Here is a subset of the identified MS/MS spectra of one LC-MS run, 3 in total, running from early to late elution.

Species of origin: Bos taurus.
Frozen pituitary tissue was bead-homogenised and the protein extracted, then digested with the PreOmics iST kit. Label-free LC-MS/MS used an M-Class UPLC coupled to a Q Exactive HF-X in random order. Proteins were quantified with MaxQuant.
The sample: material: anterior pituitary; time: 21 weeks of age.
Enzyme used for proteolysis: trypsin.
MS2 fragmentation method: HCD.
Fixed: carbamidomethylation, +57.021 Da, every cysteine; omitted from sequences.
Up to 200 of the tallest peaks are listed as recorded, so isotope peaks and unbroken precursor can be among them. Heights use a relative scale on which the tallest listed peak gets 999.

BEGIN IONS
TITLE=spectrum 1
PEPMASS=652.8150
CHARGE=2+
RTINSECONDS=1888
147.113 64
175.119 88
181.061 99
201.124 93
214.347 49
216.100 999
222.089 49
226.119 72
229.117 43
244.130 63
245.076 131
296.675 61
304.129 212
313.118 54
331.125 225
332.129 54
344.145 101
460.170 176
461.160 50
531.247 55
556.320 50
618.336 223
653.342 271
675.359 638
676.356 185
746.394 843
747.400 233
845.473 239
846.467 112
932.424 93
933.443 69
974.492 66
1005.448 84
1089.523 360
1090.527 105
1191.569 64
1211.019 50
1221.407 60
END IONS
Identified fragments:
| m/z | ion |
|---|---|
| 175.12 | y1 |
| 618.34 | y6 |
| 675.36 | y7 |
| 746.39 | y8 |
| 845.47 | y9 |
| 974.49 | y10 |
| 1089.52 | y11 |
| 216.10 | b2 |
| 331.13 | b3 |
| 460.17 | b4 |
| 313.12 | b3-18 |
| 201.12 | internal EV-28 |
| 226.12 | internal AGP |
| 229.12 | internal EV |
| 245.08 | internal DE |
| 344.15 | internal DEV |
| 332.13 | b3 13C |
| 676.36 | y7 13C |
| 747.40 | y8 13C |
| 1090.53 | y11 13C |
Sequence: SQDEVAGPAGFAR
Confidence in the match: 99%
Next best: none found
Modified residues: none | Elemental formula: C55H85N17O20 | Calculated mass: 1303.6157 Da | Bond coverage: 7 of 12 | Protein's organism: Bos taurus

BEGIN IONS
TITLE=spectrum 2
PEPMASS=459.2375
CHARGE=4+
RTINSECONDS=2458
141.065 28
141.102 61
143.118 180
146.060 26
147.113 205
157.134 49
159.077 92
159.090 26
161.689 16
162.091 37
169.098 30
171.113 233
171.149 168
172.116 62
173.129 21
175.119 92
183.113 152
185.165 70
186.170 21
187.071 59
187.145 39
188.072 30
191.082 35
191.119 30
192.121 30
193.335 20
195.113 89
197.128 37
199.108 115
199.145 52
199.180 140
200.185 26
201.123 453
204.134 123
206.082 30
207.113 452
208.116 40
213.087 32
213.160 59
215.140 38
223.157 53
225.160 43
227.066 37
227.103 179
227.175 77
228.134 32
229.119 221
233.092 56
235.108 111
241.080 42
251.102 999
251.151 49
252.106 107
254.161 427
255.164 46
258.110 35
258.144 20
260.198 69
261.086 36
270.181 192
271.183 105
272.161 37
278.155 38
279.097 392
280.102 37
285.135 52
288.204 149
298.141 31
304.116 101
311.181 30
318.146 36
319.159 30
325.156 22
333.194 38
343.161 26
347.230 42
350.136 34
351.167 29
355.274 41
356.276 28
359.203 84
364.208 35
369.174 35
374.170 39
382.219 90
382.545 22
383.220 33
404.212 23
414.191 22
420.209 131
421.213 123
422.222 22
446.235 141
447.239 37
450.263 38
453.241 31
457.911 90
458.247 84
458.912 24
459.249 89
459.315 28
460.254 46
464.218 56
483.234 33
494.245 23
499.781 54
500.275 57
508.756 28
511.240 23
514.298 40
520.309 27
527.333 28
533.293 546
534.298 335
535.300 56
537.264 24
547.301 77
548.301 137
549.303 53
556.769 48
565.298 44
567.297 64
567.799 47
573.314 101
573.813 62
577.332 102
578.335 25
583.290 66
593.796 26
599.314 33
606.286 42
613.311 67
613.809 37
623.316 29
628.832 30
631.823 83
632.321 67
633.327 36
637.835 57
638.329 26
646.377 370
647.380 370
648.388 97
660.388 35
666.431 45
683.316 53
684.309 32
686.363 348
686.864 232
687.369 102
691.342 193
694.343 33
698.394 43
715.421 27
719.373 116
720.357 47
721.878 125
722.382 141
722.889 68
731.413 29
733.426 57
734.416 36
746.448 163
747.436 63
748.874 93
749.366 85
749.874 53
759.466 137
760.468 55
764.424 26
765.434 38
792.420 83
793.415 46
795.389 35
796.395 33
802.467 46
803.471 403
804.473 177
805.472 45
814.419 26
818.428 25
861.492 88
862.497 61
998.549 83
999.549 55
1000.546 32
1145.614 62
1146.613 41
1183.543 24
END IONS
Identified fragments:
| m/z | ion |
|---|---|
| 147.11 | y1 |
| 260.20 | y2 |
| 577.33 | y5 |
| 733.43 | y6 |
| 861.49 | y7 |
| 998.55 | y8 |
| 499.78 | y8(2+) |
| 1145.61 | y9 |
| 573.31 | y9(2+) |
| 382.55 | y9(3+) |
| 637.84 | y10(2+) |
| 686.36 | y11(2+) |
| 721.88 | y12(2+) |
| 229.12 | b2 |
| 628.83 | y10-18(2+) |
| 374.17 | b3-18 |
| 201.12 | a2 |
| 573.81 | y9(2+) 13C |
| 578.34 | y5 13C |
| 686.86 | y11(2+) 13C |
| 687.37 | y11(2+) 13C2 |
| 722.38 | y12(2+) 13C |
| 722.89 | y12(2+) 13C2 |
| 862.50 | y7 13C |
| 999.55 | y8 13C |
| 1000.55 | y8 13C2 |
| 1146.61 | y9 13C |
Sequence: IDYAPEFHQRPGYLK
Confidence in the match: 99%
Next best: none found
Modified residues: none | Elemental formula: C86H124N22O23 | Calculated mass: 1832.9210 Da | Bond coverage: 11 of 14 | Protein's organism: Bos taurus
Another precursor seems to contribute: RPFFPFHSPSR, charge 3, m/z 458.91; its peaks: y1 175.12, b2 254.16, y3 359.20, y4 446.24, b4 548.30, y5 583.29, b6 792.42

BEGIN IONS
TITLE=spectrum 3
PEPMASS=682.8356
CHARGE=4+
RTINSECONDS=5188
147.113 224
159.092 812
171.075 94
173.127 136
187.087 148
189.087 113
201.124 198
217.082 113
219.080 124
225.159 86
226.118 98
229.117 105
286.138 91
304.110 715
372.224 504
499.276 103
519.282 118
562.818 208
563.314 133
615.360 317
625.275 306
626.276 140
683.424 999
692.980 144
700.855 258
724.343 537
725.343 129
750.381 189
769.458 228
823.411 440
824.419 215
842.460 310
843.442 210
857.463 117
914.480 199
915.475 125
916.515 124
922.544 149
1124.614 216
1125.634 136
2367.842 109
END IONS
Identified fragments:
| m/z | ion |
|---|---|
| 147.11 | y1 |
| 615.36 | y5 |
| 843.44 | y7 |
| 914.48 | y8 |
| 1124.61 | y10 |
| 562.82 | y10(2+) |
| 625.28 | b5 |
| 724.34 | b6 |
| 823.41 | b7 |
| 219.08 | a2 |
| 171.08 | internal TS-18 |
| 189.09 | internal TS |
| 217.08 | internal SE |
| 159.09 | Imm-W |
| 626.28 | b5 13C |
| 725.34 | b6 13C |
| 824.42 | b7 13C |
| 915.48 | y8 13C |
Sequence: DMQHLVVWTSEYDPLANNPGWKK
Confidence in the match: 90%
Next best: none found
Modified residues: none | Elemental formula: C124H182N32O36S | Calculated mass: 2727.3115 Da | Bond coverage: 8 of 22 | Protein's organism: Bos taurus